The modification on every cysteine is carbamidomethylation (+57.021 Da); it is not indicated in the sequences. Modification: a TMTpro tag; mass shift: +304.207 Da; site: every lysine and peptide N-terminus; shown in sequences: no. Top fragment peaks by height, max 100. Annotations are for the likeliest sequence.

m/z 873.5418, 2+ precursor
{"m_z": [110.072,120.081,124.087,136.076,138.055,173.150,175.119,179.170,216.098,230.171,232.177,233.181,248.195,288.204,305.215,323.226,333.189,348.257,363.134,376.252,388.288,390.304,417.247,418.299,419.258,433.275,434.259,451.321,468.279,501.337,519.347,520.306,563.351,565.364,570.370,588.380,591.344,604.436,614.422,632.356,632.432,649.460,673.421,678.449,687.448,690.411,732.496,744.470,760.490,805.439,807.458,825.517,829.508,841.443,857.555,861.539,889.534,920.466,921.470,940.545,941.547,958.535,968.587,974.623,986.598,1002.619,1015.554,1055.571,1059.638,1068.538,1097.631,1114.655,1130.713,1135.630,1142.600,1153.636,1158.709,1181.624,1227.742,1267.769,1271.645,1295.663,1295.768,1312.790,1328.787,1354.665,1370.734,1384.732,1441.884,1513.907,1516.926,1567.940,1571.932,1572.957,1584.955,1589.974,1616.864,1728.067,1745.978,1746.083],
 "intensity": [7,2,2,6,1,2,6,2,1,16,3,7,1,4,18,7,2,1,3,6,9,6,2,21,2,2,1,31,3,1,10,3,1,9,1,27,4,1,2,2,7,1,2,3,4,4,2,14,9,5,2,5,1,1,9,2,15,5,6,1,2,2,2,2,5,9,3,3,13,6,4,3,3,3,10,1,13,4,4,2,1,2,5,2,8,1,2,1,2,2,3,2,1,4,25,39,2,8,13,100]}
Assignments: 451.321 = y1, 588.380 = y2, 687.448 = y3, 744.470 = y4, 857.555 = y5, 986.598 = y6, 1114.655 = y7, 1227.742 = y8, 1328.787 = y9, 418.299 = b1, 519.347 = b2, 632.432 = b3, 760.490 = b4, 889.534 = b5, 1002.619 = b6, 1059.638 = b7, 1158.709 = b8, 1295.768 = b9, 570.370 = y2-H2O, 968.587 = y6-H2O, 1097.631 = y7-NH3, 501.337 = b2-H2O, 614.422 = b3-H2O, 390.304 = a1, 604.436 = a3, 732.496 = a4, 861.539 = a5, 974.623 = a6, 1130.713 = a8, 1267.769 = a9, 1746.083 = p, 110.072 = imm(H), 305.215 = intact tag
Proposed sequence: LTLQELGVHK
Assignment confidence: 0.99
Other candidates: none found
Elemental formula: C67[13C]14H138N16[15N]4O21; Mass error: -0.3 ppm; Matched intensity: 55%; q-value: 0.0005; From protein: FAST kinase domain-containing protein 4 (TBRG4, A0A9F2R0V3); Observed mass: 1745.069 Da; Order not shown by the fragments: none

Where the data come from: The sample analysed here came from Python bivittatus. Protease: trypsin. Source instrument: Q Exactive HF-X. The peak lists were processed by MaxQuant, which moves fragments of known charge to their 1+ m/z.